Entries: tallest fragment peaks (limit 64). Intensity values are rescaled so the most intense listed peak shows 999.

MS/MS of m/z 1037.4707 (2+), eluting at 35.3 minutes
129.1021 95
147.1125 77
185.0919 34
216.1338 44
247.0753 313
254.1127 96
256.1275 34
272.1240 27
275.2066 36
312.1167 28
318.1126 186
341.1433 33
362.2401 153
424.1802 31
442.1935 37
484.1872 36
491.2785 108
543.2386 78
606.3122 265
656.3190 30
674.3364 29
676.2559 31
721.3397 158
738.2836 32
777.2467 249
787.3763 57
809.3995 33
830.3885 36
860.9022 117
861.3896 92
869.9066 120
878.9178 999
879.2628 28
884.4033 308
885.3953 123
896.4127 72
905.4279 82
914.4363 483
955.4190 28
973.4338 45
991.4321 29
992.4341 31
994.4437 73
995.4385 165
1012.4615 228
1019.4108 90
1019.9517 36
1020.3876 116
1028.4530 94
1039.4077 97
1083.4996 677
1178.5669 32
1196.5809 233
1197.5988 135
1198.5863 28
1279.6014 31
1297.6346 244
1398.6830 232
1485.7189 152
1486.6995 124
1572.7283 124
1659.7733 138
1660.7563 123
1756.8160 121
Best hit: MDAPSSSTTLAQYDN(+0.98)ESKK - 0.99
Modified residues: deamidation on N15 | Calculated mass: 2072.9208 Da | Backbone bonds with an ion: 17 of 18 | Stretches of unproven order: M1-D2
Fragment ions:
129.1021 95 y1-H2O
147.1125 77 y1
185.0919 34 internal PS
216.1338 44 internal SK
247.0753 313 b2
254.1127 96 internal PSS-H2O
256.1275 34 internal APS
272.1240 27 internal PSS
275.2066 36 y2
312.1167 28 n/a
318.1126 186 b3
341.1433 33 n/a
362.2401 153 y3
424.1802 31 n/a
442.1935 37 n/a
484.1872 36 b5-H2O
491.2785 108 y4
543.2386 78 n/a
606.3122 265 y5
656.3190 30 n/a
674.3364 29 n/a
676.2559 31 b7
721.3397 158 y6
738.2836 32 n/a
777.2467 249 n/a
787.3763 57 n/a
809.3995 33 n/a
830.3885 36 y15 2+
860.9022 117 n/a
861.3896 92 n/a
869.9066 120 y16-H2O 2+
878.9178 999 y16 2+
879.2628 28 n/a
884.4033 308 y7
885.3953 123 n/a
896.4127 72 n/a
905.4279 82 y17-H2O 2+
914.4363 483 y17 2+
955.4190 28 b18-H2O 2+
973.4338 45 b10-H2O
991.4321 29 b10
992.4341 31 b10 isotope
994.4437 73 y8-H2O
995.4385 165 y8-NH3
1012.4615 228 y8
1019.4108 90 n/a
1019.9517 36 n/a
1020.3876 116 n/a
1028.4530 94 parent-H2O 2+
1039.4077 97 n/a
1083.4996 677 y9
1178.5669 32 y10-H2O
1196.5809 233 y10
1197.5988 135 n/a
1198.5863 28 n/a
1279.6014 31 y11-H2O
1297.6346 244 y11
1398.6830 232 y12
1485.7189 152 y13
1486.6995 124 n/a
1572.7283 124 y14
1659.7733 138 y15
1660.7563 123 n/a
1756.8160 121 y16

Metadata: The sample was sourced from Homo sapiens. Digest: trypsin. Peptide fragmentation: HCD.